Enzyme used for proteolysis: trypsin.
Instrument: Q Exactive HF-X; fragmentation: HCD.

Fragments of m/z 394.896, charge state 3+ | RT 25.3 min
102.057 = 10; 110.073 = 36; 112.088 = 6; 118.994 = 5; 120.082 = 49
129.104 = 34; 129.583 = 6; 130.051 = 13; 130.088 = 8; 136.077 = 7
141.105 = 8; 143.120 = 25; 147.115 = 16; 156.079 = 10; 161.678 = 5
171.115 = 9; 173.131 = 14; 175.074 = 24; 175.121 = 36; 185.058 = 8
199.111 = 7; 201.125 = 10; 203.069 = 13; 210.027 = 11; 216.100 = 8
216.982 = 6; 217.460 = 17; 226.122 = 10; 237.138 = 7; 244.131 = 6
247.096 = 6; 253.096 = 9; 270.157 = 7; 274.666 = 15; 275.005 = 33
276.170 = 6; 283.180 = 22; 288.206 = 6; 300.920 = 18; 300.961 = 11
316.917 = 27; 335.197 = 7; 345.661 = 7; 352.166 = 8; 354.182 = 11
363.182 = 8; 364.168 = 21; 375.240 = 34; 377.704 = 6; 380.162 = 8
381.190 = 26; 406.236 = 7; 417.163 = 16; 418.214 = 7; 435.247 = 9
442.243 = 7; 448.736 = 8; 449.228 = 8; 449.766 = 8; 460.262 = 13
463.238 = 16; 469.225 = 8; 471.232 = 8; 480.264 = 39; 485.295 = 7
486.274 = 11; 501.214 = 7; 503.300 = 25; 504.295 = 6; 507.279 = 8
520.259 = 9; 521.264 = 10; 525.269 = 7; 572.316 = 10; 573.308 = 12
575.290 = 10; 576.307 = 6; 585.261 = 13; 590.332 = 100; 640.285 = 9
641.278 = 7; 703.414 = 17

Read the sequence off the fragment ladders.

Converting the precursor at m/z 394.896 (3+) to neutral mass gives 1181.666 Da.

y series from the C-terminal end, starting value H2O + H+ (19.018):
y1 175.121: +156.103 = R
y2 288.206: +113.085 = L/I
y3 375.240: +87.034 = S
y4 503.300: +128.060 = Q
y5 590.332: +87.032 = S
y6 703.414: +113.082 = L/I
End of the y ladder to MH+: 479.26 = an open gap

b-ion ladder, read starting at the N-terminus, from a single proton (1.007):
b2 244.131: +243.124 = a gap (could be D + K, or R + S, in either order)
b3 381.190: +137.059 = H
b4 480.264: +99.074 = V

From these steps alone: (243.124 Da)HVLSQSLR. Mass does not tell L from I, so L stands for either.

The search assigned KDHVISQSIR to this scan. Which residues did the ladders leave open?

KD weighs 243.122, for the gap of 243.124.
Total: 1181.652 Da calculated, 1181.666 Da from the precursor.

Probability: 99%
What each peak is:
590.332 → y5
480.264 → b4
110.073 → imm(H)
175.121 → y1
375.240 → y3
381.190 → b3
503.300 → y4
364.168 → b3-NH3
703.414 → y6
463.238 → b4-NH3
573.308 → y5-NH3
486.274 → y4-NH3
226.122 → b2-H2O
572.316 → y5-H2O
363.182 → b3-H2O
352.166 → int. DHV
244.131 → b2
288.206 → y2
112.088 → imm(R-NH3)